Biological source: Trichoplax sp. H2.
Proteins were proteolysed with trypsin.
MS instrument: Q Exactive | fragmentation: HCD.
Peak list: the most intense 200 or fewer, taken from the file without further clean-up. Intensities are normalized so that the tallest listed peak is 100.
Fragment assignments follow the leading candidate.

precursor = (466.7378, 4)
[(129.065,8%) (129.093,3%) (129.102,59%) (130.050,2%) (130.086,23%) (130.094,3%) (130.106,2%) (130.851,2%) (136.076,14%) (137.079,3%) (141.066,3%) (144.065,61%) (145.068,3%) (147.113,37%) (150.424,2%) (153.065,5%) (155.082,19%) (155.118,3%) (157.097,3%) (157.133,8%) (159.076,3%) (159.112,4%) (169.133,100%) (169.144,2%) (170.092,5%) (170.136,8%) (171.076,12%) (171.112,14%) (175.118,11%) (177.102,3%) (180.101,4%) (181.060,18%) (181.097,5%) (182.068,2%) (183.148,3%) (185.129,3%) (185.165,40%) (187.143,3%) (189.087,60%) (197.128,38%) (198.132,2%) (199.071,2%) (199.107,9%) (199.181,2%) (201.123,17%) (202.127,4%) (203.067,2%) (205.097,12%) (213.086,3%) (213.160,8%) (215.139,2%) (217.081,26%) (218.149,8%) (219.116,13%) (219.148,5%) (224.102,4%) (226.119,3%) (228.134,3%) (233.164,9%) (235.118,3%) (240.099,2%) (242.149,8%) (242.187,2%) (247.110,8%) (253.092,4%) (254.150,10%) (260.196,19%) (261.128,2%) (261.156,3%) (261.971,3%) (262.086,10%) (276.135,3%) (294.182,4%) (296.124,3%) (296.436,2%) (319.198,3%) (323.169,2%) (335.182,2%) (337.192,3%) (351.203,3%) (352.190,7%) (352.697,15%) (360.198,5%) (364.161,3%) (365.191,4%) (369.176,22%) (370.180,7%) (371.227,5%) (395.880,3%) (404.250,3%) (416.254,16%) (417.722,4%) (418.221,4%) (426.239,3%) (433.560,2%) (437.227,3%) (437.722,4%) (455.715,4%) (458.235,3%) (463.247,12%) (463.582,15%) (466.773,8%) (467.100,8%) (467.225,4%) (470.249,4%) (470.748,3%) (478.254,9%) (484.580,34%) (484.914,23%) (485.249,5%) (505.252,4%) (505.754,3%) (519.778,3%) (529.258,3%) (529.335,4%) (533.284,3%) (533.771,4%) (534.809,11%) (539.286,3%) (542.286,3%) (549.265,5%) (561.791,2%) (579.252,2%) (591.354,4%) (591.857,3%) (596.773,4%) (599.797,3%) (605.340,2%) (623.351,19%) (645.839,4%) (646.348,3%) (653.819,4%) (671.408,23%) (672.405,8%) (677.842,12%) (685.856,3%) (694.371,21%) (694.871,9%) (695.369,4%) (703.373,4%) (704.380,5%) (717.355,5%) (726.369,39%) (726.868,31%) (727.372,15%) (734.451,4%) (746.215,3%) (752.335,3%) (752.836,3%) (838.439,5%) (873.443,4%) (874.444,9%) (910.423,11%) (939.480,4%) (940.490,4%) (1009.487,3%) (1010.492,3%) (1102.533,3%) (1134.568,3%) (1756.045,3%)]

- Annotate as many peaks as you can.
  y1	147.11
y2	260.20
y5	623.35
y8 2+	478.25
y9 2+	542.29
y10 2+	599.80
y12 2+	677.84
y13 2+	726.37
y13 3+	484.58
b2	217.08
y1-H2O	129.10
y1-NH3	130.09
y2-H2O	242.19
y3-H2O	371.23
y5-H2O	605.34
y9-H2O 2+	533.28
y9-NH3 2+	533.77
y12-CH4SO 2+	645.84
y13-CH4SO 2+	694.37
b2-H2O	199.07
b3-H2O	296.12
b6-H2O	549.27
a2	189.09
internal VPG	254.15
internal PVP	294.18
internal PVPG	351.20
internal PHE	364.16
internal PGVD	369.18
internal PGVD isotope	370.18
y13 3+ isotope	484.91
y13 3+ 2nd isotope	485.25
y13-CH4SO 2+ isotope	694.87
y13-CH4SO 2+ 2nd isotope	695.37
y13 2+ isotope	726.87
y13 2+ 2nd isotope	727.37

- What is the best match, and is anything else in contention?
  {"DTPVPGVDQGM[+15.9949]KPHELK": "99%"}

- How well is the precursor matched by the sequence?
  Computed m/z 466.7372, giving +1.3 ppm error.

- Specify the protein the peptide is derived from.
  Solute carrier family 25 member 43 (TRIADDRAFT_36034, B3RW99, Trichoplax adhaerens), residues 309 to 325.

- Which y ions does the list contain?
  y1, y2, y5, y8, y9, y10, y12 and y13.